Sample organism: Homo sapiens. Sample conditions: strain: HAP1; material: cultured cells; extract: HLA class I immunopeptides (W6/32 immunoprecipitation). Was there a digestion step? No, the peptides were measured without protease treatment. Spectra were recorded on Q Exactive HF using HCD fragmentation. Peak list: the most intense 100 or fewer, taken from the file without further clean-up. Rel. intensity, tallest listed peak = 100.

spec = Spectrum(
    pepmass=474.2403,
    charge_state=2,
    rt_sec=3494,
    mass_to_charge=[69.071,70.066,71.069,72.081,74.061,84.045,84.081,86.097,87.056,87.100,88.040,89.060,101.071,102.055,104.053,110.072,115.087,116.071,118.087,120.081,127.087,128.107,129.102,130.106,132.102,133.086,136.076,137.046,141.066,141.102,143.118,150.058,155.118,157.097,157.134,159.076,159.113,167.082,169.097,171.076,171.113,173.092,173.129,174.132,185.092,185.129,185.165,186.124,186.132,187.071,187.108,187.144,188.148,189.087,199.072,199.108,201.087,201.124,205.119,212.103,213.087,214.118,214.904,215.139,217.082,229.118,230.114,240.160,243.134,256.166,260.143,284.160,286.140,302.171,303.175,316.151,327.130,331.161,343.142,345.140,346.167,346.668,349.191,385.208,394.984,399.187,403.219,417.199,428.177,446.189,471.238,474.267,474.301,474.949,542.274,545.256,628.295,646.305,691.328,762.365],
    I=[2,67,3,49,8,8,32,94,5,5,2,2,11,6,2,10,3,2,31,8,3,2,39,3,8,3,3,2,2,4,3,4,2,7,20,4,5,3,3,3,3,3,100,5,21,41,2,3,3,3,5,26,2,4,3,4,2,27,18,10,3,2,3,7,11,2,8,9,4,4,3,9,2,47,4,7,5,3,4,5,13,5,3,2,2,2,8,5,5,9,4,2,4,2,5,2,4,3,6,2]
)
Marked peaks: 118.087 (y1) | 205.119 (y2) | 302.171 (y3) | 403.219 (y4) | 201.124 (b2) | 316.151 (b3) | 417.199 (b4) | 545.256 (b5) | 646.305 (b6) | 187.108 (y2-H2O) | 284.160 (y3-H2O) | 385.208 (y4-H2O) | 399.187 (b4-H2O) | 628.295 (b6-H2O) | 173.129 (a2) | 157.097 (internal-PS-CO) | 167.082 (internal-PS-H2O) | 171.113 (internal-TP-CO) | 185.092 (internal-PS) | 189.087 (internal-DT-CO) | 199.072 (internal-DT-H2O) | 199.108 (internal-TP) | 212.103 (internal-TQ-H2O) | 217.082 (internal-DT) | 229.118 (internal-ID) | 230.114 (internal-TQ) | 286.140 (internal-TPS) | 327.130 (internal-DTQ-H2O) | 331.161 (internal-TQT) | 345.140 (internal-DTQ) | 446.189 (internal-DTQT) | 70.066 (imm(P)) | 72.081 (imm(V)) | 74.061 (imm(T)) | 84.045 (imm(Q-NH3)) | 86.097 (imm(L/I)) | 88.040 (imm(D)) | 101.071 (imm(Q)) | 71.069 (imm(P) isotope) | 87.100 (imm(L/I) isotope) | 174.132 (a2 isotope) | 303.175 (y3 isotope)
Match: SIDTQTPSV (0.99)
Calculated mass: 946.4607 Da; Error: +5.6 ppm; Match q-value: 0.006; Protein: Glucocorticoid-induced transcript 1 protein (GLCCI1, Q86VQ1); Residues whose order the peaks leave open: S1-I2